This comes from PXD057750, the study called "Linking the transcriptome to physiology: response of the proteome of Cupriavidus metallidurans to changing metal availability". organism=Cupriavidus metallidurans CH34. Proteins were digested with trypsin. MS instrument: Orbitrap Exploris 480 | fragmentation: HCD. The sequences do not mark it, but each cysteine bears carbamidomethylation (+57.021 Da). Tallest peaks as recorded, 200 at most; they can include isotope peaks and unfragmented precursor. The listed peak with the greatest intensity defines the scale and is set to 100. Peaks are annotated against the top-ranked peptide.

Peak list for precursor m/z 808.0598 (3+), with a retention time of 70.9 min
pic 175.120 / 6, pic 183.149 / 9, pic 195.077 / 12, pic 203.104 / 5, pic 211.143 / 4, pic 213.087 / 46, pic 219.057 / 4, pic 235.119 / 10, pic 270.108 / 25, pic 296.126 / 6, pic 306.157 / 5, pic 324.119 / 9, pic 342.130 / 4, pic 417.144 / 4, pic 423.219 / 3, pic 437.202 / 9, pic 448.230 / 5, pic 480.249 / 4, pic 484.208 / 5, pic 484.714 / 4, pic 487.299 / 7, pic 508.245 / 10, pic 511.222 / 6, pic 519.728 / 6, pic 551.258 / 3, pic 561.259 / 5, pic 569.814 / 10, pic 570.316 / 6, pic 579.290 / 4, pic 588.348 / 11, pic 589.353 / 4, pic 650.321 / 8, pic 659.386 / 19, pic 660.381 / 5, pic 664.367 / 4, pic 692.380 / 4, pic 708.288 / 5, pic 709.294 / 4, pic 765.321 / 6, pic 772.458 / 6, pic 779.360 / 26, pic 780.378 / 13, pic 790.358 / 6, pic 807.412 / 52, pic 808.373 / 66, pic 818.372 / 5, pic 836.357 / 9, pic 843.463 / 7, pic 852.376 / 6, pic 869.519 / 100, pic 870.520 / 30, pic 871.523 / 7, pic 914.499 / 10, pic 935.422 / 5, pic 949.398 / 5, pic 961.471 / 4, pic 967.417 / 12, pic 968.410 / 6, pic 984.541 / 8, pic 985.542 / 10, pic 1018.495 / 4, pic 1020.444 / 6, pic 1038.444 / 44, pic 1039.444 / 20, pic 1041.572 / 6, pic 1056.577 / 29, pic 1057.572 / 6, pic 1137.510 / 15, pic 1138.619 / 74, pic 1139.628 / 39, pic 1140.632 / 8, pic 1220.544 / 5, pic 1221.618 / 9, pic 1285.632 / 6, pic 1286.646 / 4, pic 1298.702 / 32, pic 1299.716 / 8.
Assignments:
869.519  y8
1138.619  y11
213.087  int(DP)
1038.444  b11
1139.628  y11 M+1
870.520  y8 M+1
270.108  int(PGD)
1039.444  b11 M+1
659.386  y6
1137.510  b12
967.417  b10
588.348  y5
235.119  int(PH)
569.814  y11++
508.245  b5
183.149  int(PL-CO)
1140.632  y11 M+2
984.541  y9
650.321  b7
487.299  y4
871.523  y8 M+2
570.316  y11++ M+1
175.120  y1
519.728  b11++
1285.632  y12
772.458  y7
1020.444  b11-H2O
852.376  b9
1041.572  y10
448.230  int(PHAAA)
949.398  b10-H2O
1220.544  b13-CH4SO
484.208  b10++
203.104  b2
306.157  int(PHA)
484.714  b10++ M+1
579.290  b6
417.144  int(M(ox)PGD)
211.143  int(PL)
1286.646  y12 M+1
589.353  y5 M+1
Ranked matches:
  TTPHAAASDDAVM(ox)PGDPLATAQLR: very strong, 99%
Modified residues: oxidation on M13
Monoisotopic mass: 2421.1594 Da
Precursor error: -0.8 ppm
Intensity explained: 61%
Bonds covered: 17 of 23
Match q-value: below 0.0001
Protein's organism: Cupriavidus metallidurans